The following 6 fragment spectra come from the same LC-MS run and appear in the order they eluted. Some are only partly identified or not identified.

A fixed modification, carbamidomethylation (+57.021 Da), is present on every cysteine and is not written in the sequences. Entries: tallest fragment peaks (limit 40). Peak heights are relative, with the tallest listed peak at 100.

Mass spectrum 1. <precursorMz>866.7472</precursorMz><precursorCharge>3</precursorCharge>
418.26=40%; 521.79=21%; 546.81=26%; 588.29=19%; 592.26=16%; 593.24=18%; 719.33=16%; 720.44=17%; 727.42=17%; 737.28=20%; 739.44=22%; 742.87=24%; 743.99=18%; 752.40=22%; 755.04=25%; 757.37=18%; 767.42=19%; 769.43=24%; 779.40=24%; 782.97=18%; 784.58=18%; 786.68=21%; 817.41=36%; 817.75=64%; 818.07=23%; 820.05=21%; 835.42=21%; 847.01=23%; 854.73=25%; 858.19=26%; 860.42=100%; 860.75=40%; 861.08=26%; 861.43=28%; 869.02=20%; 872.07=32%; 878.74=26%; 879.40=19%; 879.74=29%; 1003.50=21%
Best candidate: ARHNLKDAGEAEEGKRDKNDVDE via the M+2 peak
Assignment confidence: probable, 90%
Share of listed intensity explained: 29% | Bonds covered: 6 of 22
Assigned peaks:
- 719.33: y6
- 817.75: y14++
- 592.26: b5
- 720.44: b6
- 835.42: b7
- 418.26: b7++
- 546.81: b10++
- 860.42: prec-H2O+++

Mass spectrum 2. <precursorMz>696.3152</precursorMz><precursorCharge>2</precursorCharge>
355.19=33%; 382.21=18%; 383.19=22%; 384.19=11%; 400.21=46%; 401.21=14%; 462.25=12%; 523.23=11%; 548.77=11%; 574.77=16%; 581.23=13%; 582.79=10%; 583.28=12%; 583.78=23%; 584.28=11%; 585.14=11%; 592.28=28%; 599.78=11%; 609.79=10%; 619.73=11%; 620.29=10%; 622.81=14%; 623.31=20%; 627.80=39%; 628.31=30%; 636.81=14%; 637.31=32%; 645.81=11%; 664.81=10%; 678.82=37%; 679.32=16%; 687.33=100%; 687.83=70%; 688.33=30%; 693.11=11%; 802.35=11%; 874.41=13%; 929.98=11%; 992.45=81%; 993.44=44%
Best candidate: QDGVPKTEGDSSAT
Assignment confidence: uncertain, 60%
Assigned peaks:
- 992.45: y10
- 574.77: y12++
- 400.21: b4
- 462.25: y5-H2O
- 382.21: b4-H2O
- 383.19: b4-NH3
- 687.33: prec-H2O++
- 401.21: b4 iso1
- 993.44: y10 iso1

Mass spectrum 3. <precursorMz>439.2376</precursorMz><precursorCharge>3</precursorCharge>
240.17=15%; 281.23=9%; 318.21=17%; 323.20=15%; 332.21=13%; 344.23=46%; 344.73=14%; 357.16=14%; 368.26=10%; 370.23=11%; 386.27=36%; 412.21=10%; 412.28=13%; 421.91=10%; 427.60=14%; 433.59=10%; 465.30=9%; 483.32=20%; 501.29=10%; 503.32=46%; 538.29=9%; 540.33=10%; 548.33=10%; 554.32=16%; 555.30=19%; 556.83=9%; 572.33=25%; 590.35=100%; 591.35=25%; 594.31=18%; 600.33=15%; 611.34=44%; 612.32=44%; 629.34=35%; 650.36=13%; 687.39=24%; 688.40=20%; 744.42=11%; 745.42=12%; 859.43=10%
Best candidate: QKTVDGPSGKLW
Assignment confidence: secure, 99%
Share of listed intensity explained: 57% | Bonds covered: 7 of 11
Assigned peaks:
- 318.21: y2
- 503.32: y4
- 590.35: y5
- 687.39: y6
- 344.23: y6++
- 744.42: y7
- 859.43: y8
- 594.31: y11++
- 572.33: b5
- 629.34: b6
- 240.17: b2-NH3
- 554.32: b5-H2O
- 555.30: b5-NH3
- 611.34: b6-H2O
- 433.59: prec-H2O+++
- 591.35: y5 iso1

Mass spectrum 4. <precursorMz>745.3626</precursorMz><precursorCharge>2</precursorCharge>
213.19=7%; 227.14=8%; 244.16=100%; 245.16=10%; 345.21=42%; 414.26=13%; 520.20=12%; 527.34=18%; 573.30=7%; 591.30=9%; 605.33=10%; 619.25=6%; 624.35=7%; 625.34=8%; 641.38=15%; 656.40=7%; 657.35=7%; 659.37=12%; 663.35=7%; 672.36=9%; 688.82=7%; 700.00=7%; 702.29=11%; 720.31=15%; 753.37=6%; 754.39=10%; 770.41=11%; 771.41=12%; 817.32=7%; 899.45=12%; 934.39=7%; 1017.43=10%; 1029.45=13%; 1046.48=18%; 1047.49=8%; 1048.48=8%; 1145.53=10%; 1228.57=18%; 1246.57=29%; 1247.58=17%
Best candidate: LVSNLNEEM[Oxidation]VTPQ
Assignment confidence: secure, 99%
Share of listed intensity explained: 71% | Bonds covered: 9 of 12
Assigned peaks:
- 244.16: y2
- 345.21: y3
- 591.30: y5
- 720.31: y6
- 213.19: b2
- 414.26: b4
- 527.34: b5
- 641.38: b6
- 770.41: b7
- 899.45: b8
- 1046.48: b9
- 1145.53: b10
- 1246.57: b11
- 227.14: y2-NH3
- 573.30: y5-H2O
- 702.29: y6-H2O
- 624.35: b6-NH3
- 753.37: b7-NH3
- 1029.45: b9-NH3
- 1228.57: b11-H2O
- 1047.49: b9 iso1
- 1247.58: b11 iso1

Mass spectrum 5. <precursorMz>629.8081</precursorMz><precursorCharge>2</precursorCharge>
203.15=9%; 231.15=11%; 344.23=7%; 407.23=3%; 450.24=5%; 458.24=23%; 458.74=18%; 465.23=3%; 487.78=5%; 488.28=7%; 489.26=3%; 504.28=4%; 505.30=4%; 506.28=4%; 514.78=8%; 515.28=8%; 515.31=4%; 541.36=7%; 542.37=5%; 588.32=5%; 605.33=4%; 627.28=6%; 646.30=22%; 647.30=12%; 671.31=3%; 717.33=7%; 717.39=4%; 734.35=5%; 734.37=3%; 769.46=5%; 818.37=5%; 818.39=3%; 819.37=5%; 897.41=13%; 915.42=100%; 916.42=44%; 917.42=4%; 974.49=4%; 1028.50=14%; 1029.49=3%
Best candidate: VMIPTAPHTEY
Assignment confidence: secure, 99%
Share of listed intensity explained: 68% | Bonds covered: 5 of 10
Assigned peaks:
- 646.30: y5
- 717.33: y6
- 818.37: y7
- 915.42: y8
- 458.24: y8++
- 1028.50: y9
- 514.78: y9++
- 231.15: b2
- 344.23: b3
- 897.41: y8-H2O
- 203.15: a2
- 647.30: y5 iso1
- 916.42: y8 iso1
- 1029.49: y9 iso1

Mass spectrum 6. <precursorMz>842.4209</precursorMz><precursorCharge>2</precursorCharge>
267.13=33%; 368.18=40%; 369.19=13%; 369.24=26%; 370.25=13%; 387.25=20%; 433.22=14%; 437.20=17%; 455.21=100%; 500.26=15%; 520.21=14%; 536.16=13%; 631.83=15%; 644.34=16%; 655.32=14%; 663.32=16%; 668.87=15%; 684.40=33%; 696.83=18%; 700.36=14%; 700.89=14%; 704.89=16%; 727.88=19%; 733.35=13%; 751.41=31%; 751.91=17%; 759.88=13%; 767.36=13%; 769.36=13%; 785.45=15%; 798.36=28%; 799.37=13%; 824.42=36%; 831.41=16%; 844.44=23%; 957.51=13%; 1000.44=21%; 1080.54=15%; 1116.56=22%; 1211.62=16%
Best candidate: IATTPSITTETISTTM[Oxidation]
Assignment confidence: secure, 99%
Share of listed intensity explained: 45% | Bonds covered: 8 of 15
Assigned peaks:
- 267.13: y2
- 368.18: y3
- 455.21: y4
- 798.36: y7
- 1000.44: y9
- 387.25: b4
- 684.40: b7
- 785.45: b8
- 1116.56: b11
- 437.20: y4-H2O
- 767.36: b8-H2O
- 1211.62: b12-H2O
- 799.37: y7 iso1

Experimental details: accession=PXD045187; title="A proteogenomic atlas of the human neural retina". The material is from Homo sapiens. Experimental condition: material: neural retina; clinical group: healthy (no visual impairment). Peptides were generated by digestion with chymotrypsin. The peptides were measured on timsTOF Pro 2. Expect fragment mass errors of up to 0.5 m/z.